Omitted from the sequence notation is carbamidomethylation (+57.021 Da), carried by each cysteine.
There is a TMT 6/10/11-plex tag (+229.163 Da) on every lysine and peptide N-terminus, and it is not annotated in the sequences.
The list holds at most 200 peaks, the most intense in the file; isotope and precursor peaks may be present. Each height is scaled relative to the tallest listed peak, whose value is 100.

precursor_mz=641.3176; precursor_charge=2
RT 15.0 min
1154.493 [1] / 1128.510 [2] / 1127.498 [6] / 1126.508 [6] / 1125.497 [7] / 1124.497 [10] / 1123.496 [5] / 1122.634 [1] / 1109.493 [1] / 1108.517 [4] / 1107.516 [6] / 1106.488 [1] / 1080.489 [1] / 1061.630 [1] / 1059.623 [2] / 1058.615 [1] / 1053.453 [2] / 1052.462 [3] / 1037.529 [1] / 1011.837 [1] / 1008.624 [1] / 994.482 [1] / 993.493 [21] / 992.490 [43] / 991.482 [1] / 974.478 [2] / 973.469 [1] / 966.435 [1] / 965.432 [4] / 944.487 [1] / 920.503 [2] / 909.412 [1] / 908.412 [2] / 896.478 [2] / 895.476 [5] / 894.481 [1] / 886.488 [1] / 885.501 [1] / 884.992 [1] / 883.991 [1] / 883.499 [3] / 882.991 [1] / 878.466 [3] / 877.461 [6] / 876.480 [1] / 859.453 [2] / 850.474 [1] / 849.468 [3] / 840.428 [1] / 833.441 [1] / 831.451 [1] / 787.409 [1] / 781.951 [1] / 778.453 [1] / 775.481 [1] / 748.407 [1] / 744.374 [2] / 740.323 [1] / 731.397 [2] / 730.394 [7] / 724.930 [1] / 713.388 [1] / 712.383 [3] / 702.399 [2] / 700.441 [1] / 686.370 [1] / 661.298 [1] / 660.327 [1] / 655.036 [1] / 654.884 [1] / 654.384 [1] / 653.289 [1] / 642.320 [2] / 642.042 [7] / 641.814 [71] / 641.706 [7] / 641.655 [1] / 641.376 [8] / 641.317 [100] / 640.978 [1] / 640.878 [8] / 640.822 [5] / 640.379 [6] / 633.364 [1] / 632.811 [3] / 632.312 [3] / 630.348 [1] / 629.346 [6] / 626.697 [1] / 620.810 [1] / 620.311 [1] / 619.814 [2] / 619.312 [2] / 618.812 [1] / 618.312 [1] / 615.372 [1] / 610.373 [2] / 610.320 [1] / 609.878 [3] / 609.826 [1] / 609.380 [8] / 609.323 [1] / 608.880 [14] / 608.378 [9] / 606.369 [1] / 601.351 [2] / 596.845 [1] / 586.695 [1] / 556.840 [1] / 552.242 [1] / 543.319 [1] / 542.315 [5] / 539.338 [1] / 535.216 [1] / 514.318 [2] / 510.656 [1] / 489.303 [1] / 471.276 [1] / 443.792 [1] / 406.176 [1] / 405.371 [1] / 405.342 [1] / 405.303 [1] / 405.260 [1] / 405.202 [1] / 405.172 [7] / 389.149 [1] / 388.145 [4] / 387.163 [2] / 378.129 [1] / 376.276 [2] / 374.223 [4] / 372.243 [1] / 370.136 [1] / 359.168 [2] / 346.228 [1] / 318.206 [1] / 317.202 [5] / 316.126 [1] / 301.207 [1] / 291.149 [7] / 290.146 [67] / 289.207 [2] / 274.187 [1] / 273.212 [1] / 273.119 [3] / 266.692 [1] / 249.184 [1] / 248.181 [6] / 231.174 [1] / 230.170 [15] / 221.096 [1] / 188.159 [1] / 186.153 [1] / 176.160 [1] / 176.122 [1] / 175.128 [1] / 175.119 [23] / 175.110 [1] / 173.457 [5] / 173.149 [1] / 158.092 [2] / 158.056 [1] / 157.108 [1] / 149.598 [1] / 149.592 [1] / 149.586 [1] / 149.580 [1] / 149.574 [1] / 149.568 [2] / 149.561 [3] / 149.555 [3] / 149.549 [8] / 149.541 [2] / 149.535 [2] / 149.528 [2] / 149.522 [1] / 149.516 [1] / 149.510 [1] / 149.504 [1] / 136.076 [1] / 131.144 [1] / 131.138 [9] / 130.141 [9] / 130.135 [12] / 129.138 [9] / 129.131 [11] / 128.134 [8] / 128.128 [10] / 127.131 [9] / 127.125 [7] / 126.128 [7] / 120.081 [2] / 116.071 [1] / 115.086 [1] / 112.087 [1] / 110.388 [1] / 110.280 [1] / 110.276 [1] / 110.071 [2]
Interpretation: SGPASTFN[Deamidated]DR
Estimated confidence: 0.99
Not ruled out: none
Mods: deamidation on N8
Formula: C51[13C]4H85N14[15N]O20
Error: +0.5 ppm
Backbone bonds with an ion: 9 of 9
Taxon: Homo sapiens
Measured neutral mass: 1280.621 Da
Explained peaks:
m/z 112.087: imm R-NH3
m/z 120.081: imm F
m/z 126.128: reporter
m/z 127.125: reporter
m/z 127.131: reporter
m/z 128.128: reporter
m/z 128.134: reporter
m/z 129.131: reporter
m/z 129.138: reporter
m/z 130.135: reporter
m/z 130.141: reporter
m/z 131.138: reporter
m/z 131.144: reporter
m/z 157.108: y1-H2O
m/z 158.092: y1-NH3
m/z 175.119: y1
m/z 176.122: y1 13C
m/z 230.170: whole tag
m/z 231.174: whole tag 13C
m/z 273.119: y2-NH3
m/z 289.207: a1
m/z 290.146: y2
m/z 291.149: y2 13C
m/z 317.202: b1
m/z 318.206: b1 13C
m/z 346.228: a2
m/z 374.223: b2
m/z 378.129: internal-FN[Deamidated]D
m/z 387.163: y3-H2O
m/z 388.145: y3-NH3
m/z 389.149: y3-NH3 13C
m/z 405.172: y3
m/z 471.276: b3
m/z 514.318: a4
m/z 535.216: y4-NH3
m/z 542.315: b4
m/z 543.319: b4 13C
m/z 552.242: y4
m/z 601.351: a5
m/z 629.346: b5
m/z 630.348: b5 13C
m/z 632.312: precursor-H2O 2+
m/z 632.811: precursor-H2O 2+ 13C
m/z 641.317: precursor 2+
m/z 653.289: y5
m/z 702.399: a6
m/z 712.383: b6-H2O
m/z 713.388: b6-H2O 13C
m/z 730.394: b6
m/z 731.397: b6 13C
m/z 740.323: y6
m/z 849.468: a7
m/z 850.474: a7 13C
m/z 859.453: b7-H2O
m/z 877.461: b7
m/z 878.466: b7 13C
m/z 908.412: y8
m/z 909.412: y8 13C
m/z 965.432: y9
m/z 966.435: y9 13C
m/z 974.478: b8-H2O
m/z 992.490: b8
m/z 993.493: b8 13C
m/z 1107.516: b9
m/z 1108.517: b9 13C

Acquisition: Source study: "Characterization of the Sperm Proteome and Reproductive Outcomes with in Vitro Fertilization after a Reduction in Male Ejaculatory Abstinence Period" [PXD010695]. Sample: Homo sapiens. Recorded for this sample: material: sperm from semen; clinical group: normal. The protease here was trypsin. Spectra from Orbitrap Fusion, fragmentation method HCD.